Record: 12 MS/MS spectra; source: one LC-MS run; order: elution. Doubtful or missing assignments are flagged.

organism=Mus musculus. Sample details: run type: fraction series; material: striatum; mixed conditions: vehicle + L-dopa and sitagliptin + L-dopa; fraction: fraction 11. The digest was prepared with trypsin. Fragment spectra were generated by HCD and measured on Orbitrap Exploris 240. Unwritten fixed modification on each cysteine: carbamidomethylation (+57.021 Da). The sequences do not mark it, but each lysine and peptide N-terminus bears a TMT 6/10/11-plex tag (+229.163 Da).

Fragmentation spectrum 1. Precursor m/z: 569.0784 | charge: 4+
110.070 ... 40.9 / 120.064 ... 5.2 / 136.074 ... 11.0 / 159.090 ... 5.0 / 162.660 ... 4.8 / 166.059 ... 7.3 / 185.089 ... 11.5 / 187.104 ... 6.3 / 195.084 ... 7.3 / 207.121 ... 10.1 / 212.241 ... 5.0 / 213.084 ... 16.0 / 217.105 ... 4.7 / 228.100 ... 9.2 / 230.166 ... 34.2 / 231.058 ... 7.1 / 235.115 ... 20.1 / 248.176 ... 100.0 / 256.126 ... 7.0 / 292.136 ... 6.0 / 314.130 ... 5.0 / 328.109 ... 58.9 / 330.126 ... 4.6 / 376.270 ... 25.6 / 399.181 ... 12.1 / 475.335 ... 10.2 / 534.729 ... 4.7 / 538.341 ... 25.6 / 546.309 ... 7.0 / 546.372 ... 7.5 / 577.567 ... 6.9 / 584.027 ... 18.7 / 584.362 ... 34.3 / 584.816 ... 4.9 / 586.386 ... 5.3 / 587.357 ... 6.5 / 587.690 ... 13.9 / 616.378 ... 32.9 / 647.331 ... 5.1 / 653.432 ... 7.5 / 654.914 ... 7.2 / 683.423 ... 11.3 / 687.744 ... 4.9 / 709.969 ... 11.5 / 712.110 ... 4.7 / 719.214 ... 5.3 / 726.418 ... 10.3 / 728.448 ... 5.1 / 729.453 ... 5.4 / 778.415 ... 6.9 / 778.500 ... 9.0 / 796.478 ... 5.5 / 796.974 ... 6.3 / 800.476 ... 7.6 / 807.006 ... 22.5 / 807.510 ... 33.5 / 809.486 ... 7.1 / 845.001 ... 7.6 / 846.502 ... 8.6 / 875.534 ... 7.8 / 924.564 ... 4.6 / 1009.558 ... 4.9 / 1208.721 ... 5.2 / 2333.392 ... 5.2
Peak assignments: no ion series assigned
Best hit: no peptide assigned

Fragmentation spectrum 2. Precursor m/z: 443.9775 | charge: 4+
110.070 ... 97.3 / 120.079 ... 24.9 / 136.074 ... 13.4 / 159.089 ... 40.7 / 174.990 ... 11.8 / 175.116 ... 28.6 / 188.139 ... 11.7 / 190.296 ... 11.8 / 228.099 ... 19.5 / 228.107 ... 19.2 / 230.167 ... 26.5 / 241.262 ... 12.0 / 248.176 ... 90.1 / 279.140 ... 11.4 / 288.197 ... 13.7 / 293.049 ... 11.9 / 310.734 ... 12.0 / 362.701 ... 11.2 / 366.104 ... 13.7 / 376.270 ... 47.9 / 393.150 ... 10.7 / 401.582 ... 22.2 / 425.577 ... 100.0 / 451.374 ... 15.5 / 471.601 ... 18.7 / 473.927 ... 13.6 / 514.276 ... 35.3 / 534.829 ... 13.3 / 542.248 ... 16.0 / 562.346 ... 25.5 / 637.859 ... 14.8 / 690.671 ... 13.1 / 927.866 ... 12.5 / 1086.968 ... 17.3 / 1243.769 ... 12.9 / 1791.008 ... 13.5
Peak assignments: no ion series assigned
Best hit: none found

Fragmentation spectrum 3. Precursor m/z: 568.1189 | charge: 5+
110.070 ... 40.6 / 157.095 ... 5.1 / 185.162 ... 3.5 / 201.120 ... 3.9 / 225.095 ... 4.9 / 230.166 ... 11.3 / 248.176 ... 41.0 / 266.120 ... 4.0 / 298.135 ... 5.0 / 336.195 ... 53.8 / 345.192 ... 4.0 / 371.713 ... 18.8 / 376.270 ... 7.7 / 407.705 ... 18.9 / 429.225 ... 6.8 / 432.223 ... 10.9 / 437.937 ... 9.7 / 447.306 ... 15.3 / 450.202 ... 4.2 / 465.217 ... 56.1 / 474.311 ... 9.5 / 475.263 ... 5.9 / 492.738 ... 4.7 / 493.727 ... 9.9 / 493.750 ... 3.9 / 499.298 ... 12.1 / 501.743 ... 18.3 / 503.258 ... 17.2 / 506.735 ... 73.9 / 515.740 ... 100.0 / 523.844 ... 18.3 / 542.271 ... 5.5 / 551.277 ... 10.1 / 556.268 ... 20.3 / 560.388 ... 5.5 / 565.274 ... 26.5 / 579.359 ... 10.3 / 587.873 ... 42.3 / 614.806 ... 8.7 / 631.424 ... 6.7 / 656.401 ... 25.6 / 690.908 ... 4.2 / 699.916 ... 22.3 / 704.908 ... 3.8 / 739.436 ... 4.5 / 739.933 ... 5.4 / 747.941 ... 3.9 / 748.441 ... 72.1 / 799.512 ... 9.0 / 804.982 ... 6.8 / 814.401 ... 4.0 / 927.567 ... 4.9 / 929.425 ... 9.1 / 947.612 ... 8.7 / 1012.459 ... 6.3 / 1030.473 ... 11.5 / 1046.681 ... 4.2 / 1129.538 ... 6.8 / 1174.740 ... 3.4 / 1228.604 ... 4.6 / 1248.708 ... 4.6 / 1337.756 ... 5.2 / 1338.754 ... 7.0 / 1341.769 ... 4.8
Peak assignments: no ion series assigned
Best hit: no confident match

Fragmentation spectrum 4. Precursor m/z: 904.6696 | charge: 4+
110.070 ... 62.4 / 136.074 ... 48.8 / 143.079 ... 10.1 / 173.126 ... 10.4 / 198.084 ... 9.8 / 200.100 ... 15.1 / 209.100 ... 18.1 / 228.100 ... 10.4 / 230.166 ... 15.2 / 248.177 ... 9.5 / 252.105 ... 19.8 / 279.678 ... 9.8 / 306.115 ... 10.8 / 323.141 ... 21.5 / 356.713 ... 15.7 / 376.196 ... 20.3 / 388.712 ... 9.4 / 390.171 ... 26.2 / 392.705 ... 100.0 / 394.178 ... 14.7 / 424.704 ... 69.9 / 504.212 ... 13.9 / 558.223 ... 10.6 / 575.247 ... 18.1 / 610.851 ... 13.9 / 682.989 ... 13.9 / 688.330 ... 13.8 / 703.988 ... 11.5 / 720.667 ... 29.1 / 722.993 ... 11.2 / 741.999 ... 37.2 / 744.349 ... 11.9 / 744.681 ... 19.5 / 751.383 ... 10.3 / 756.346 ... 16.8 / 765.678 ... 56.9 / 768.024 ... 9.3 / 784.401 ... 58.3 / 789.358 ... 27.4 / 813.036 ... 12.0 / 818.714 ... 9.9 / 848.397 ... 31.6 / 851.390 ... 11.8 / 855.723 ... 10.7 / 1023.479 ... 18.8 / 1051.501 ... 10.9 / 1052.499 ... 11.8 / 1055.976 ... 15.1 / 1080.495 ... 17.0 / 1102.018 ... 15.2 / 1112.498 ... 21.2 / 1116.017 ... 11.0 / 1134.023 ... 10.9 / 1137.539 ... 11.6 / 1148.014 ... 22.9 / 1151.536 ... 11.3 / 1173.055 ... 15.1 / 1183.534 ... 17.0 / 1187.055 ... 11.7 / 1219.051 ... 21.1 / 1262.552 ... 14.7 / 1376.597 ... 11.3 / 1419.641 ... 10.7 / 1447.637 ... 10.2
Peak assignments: no ion series assigned
Best hit: unassigned

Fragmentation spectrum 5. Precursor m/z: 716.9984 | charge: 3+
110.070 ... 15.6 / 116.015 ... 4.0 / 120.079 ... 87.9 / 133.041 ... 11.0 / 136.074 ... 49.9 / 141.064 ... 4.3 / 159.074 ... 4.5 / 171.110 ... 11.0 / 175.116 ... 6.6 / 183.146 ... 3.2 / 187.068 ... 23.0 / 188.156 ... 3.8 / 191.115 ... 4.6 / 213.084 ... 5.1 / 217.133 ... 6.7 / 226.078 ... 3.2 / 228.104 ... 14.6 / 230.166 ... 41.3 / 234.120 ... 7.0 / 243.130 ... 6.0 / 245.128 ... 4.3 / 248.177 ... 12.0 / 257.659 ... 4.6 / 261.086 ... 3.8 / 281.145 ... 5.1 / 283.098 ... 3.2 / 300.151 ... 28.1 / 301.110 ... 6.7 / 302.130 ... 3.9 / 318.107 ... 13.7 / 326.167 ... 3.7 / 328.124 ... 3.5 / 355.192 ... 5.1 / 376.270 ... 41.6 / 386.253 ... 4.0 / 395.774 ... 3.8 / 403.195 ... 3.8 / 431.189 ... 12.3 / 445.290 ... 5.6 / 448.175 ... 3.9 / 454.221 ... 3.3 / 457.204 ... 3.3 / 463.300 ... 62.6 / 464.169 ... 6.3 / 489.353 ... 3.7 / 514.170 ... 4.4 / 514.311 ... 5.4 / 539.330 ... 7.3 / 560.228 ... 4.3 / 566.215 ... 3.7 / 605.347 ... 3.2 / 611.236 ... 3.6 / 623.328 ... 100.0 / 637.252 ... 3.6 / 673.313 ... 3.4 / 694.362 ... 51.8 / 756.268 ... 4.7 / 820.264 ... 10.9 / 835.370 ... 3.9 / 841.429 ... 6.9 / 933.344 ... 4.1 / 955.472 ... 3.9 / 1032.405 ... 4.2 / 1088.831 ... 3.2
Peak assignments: no ion series assigned
Best hit: no confident match

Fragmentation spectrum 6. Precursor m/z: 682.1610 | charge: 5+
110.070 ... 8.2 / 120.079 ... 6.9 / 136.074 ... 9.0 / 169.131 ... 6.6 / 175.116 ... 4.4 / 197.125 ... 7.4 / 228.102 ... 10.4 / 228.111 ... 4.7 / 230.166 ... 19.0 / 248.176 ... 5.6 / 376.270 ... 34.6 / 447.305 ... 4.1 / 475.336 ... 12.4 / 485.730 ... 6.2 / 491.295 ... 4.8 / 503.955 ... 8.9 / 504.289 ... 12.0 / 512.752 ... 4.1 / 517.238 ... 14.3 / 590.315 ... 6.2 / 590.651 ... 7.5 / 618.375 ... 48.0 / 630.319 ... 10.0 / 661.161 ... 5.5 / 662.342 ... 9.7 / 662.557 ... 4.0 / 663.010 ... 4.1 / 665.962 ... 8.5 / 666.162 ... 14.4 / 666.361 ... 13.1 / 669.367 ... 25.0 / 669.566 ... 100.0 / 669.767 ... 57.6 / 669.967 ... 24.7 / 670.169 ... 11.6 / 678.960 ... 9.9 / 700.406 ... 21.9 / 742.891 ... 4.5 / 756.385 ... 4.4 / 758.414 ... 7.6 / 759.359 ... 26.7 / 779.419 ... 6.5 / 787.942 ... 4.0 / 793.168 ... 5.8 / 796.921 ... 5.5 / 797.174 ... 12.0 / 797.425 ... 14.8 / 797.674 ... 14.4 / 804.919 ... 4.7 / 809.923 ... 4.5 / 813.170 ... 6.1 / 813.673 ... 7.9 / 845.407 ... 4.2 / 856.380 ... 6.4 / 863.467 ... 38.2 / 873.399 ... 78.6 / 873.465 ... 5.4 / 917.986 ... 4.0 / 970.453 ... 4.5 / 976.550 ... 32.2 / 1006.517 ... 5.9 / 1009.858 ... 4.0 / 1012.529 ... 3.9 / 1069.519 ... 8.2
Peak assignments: 120.079 (imm. F), 136.074 (imm. Y), 230.166 (cleaved tag), 376.270 (y1), 475.336 (y2), 666.361 (y10^2), 759.359 (b5), 845.407 (a6), 856.380 (b6-17), 873.399 (b6), 970.453 (b7), 1069.519 (b8)
Best hit: LEGDDNPVQLIYFVENQDGERLSAVK
How sure: 60%

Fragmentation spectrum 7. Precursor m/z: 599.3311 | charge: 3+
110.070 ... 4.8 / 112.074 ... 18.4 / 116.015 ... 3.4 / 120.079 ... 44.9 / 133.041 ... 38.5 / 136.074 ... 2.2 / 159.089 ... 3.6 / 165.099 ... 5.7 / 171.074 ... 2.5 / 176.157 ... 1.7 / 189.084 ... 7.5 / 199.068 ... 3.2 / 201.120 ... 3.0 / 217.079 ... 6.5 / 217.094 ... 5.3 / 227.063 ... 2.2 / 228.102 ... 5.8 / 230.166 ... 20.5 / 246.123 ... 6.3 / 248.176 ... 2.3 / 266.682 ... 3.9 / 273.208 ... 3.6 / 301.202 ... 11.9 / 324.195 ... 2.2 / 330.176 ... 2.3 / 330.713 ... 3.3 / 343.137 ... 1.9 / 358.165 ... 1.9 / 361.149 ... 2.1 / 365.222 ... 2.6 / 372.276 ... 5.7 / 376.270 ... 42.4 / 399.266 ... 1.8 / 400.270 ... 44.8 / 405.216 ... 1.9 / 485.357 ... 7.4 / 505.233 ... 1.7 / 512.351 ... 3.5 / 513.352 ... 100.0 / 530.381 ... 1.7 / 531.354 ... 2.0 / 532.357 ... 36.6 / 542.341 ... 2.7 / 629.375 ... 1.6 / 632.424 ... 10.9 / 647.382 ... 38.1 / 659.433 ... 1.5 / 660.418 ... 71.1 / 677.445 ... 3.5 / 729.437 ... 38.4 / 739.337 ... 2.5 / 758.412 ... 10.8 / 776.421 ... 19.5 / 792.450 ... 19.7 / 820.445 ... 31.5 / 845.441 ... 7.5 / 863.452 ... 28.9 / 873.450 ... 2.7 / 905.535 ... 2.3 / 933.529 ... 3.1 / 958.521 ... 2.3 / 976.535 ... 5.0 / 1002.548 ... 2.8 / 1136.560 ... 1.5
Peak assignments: no ion series assigned
Best hit: no confident match

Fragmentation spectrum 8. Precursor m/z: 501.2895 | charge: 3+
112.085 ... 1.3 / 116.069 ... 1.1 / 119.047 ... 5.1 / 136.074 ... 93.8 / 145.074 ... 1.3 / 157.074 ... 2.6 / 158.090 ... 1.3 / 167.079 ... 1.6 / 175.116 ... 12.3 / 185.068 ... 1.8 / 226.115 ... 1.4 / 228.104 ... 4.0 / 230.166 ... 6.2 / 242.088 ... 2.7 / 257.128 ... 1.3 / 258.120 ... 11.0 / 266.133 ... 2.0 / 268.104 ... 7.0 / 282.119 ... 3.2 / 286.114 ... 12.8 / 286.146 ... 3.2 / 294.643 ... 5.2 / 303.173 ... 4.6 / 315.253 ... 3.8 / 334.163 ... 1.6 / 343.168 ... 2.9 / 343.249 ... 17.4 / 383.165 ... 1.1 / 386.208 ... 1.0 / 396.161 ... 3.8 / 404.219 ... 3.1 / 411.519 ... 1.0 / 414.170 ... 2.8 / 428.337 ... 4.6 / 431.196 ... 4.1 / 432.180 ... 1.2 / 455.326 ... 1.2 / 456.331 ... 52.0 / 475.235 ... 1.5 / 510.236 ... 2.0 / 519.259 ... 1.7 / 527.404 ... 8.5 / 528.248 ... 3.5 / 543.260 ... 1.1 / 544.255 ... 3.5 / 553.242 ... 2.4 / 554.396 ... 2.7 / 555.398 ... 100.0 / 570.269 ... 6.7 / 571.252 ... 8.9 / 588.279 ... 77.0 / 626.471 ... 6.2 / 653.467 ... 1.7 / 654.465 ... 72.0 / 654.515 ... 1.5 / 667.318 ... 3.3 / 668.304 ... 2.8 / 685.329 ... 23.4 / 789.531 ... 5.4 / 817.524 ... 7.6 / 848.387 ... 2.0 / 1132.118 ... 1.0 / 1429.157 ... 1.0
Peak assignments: no ion series assigned
Best hit: unknown

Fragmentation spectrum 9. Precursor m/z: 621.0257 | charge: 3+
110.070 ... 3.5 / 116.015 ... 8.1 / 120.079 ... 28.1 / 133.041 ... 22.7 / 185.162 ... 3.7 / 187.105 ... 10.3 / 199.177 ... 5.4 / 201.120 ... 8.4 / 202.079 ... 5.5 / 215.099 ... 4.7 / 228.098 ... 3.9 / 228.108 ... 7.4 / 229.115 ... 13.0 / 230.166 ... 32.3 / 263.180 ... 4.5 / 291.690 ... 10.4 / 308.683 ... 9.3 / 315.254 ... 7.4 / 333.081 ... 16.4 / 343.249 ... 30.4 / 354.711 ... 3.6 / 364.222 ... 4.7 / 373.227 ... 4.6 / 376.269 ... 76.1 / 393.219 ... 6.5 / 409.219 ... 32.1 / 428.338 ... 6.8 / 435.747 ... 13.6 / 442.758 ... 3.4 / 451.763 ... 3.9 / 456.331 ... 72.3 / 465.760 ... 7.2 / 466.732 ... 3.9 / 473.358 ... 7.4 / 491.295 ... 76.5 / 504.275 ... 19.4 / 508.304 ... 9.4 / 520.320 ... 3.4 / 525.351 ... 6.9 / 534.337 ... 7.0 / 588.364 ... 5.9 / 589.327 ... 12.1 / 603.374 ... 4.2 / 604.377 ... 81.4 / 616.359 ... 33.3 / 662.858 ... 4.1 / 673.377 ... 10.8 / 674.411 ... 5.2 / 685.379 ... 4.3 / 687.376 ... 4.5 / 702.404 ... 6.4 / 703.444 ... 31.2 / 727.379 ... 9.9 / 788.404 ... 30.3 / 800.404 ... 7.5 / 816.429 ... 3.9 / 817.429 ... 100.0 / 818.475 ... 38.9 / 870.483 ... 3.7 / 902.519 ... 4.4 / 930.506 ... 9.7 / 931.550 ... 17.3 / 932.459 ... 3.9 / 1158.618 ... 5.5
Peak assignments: no ion series assigned
Best hit: not identified

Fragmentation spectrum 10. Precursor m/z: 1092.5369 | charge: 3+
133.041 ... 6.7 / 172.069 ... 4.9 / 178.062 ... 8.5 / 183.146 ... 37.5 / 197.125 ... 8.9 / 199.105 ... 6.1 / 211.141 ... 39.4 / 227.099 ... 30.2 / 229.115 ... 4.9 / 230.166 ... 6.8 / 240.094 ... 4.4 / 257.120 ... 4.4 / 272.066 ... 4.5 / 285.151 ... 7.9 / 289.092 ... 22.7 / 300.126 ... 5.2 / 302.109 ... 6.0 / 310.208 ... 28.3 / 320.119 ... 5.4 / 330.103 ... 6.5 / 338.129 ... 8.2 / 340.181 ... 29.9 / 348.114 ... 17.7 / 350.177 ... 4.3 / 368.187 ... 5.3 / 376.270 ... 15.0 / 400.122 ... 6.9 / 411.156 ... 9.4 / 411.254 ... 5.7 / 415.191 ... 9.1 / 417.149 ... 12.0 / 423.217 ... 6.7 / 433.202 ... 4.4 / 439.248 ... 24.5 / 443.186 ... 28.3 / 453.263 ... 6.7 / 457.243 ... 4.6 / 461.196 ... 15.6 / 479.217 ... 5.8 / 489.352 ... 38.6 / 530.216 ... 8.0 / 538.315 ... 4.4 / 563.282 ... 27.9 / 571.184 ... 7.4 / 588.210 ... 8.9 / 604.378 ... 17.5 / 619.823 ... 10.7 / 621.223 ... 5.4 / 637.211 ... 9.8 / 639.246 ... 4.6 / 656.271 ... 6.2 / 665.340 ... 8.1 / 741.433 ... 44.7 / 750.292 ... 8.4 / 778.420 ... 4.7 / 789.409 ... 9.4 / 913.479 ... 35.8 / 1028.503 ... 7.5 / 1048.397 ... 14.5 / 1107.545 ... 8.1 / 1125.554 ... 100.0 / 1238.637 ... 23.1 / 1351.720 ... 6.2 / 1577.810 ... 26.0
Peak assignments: 563.282 (b9^2), 619.823 (b10^2), 1107.545 (b9-18), 1125.554 (b9), 1238.637 (b10)
Best hit: HSAAEEEAAIHALFGSM(+15.99)QDRM(+15.99)AERK
How sure: 40%

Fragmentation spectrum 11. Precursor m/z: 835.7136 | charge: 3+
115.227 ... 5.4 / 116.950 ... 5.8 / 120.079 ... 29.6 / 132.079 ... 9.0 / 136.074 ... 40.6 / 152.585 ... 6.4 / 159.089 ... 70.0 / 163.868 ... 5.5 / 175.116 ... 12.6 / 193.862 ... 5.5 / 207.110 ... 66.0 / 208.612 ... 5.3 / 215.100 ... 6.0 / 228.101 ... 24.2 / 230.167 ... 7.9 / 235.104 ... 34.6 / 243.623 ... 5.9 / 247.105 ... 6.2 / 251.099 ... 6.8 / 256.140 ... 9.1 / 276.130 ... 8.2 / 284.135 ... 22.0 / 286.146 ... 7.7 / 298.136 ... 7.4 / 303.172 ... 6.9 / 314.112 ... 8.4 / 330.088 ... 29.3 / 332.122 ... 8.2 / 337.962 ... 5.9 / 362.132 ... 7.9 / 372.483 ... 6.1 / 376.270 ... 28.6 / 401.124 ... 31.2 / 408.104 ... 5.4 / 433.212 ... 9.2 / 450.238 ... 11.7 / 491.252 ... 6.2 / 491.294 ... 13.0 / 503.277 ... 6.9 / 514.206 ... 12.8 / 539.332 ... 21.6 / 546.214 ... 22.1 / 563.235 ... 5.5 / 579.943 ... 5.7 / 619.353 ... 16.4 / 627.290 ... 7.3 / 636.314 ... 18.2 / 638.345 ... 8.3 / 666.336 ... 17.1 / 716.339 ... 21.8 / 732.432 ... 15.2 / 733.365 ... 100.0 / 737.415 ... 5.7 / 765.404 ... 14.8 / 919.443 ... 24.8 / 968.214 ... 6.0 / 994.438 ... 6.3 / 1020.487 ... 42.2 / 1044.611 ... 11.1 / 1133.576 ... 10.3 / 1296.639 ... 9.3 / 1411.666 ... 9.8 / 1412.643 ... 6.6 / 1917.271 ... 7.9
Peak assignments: no ion series assigned
Best hit: no reliable match

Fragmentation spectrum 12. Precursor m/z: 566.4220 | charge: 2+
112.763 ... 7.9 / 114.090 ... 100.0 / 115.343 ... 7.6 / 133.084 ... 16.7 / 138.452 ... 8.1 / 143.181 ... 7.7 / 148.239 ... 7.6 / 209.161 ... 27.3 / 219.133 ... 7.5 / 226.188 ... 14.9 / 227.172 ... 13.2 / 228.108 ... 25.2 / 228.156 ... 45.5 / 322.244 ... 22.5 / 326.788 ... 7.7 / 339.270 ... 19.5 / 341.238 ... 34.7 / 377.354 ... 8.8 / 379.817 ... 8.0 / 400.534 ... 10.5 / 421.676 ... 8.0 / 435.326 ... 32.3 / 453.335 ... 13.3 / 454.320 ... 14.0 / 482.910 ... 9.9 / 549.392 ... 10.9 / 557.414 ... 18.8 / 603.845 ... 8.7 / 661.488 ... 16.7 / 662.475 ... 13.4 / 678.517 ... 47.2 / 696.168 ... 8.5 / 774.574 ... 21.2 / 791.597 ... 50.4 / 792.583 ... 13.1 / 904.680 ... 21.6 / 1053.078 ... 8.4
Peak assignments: no ion series assigned
Best hit: unidentified